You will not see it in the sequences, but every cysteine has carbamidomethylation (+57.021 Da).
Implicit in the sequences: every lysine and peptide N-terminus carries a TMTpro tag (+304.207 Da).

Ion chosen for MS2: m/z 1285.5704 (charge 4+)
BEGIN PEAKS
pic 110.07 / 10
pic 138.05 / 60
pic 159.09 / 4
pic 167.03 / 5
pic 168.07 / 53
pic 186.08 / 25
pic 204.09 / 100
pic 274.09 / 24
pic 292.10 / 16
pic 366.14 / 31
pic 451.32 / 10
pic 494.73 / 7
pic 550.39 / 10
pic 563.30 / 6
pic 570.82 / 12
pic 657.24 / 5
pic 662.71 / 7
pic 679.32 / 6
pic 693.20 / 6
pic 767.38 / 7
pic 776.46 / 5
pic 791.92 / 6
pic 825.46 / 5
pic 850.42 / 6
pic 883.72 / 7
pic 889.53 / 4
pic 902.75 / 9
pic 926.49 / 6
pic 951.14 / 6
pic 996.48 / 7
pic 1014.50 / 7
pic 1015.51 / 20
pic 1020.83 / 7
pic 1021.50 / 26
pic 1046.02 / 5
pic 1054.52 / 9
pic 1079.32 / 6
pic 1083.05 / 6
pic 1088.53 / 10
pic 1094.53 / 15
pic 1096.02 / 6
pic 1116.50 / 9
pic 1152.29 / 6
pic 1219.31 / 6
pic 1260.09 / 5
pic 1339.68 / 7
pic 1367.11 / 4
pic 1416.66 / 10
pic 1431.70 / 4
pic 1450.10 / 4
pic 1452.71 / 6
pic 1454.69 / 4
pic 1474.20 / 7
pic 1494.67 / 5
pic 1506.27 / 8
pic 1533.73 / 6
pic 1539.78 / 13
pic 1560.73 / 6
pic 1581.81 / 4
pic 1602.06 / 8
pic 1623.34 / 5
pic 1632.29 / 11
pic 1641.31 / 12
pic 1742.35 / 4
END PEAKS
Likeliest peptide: DGSIVIHNLDYSDNGTFTCDVK carrying about 2061 Da of N-glycan of unsettled composition 90%
Neutral mass: 5138.252 Da
Ions assigned:
ion	m/z
y1	451.32
y2	550.39
y4	825.46
y5	926.49
b5	776.46
b6	889.53
b8^2+	570.82
HexNAc fragment oxonium	138.05
HexNAc-2H2O oxonium	168.07
HexNAc-H2O oxonium	186.08
HexNAc oxonium	204.09
HexHexNAc oxonium	366.14
Y1^3+	1094.53
Y0^2+	1539.78
Y1^2+	1641.31
Imm-H	110.07

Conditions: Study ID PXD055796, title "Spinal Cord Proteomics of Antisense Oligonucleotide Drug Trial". Species: Homo sapiens. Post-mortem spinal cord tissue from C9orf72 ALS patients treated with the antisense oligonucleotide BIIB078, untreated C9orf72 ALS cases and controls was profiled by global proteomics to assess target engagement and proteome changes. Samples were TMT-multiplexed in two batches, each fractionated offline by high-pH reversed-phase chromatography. Sample details: run type: fraction series; material: spinal cord tissue; extract: high-pH reversed-phase peptide fraction; fraction: 60. Digestion protease: trypsin. The spectra come from Orbitrap Astral, and fragmentation was by HCD.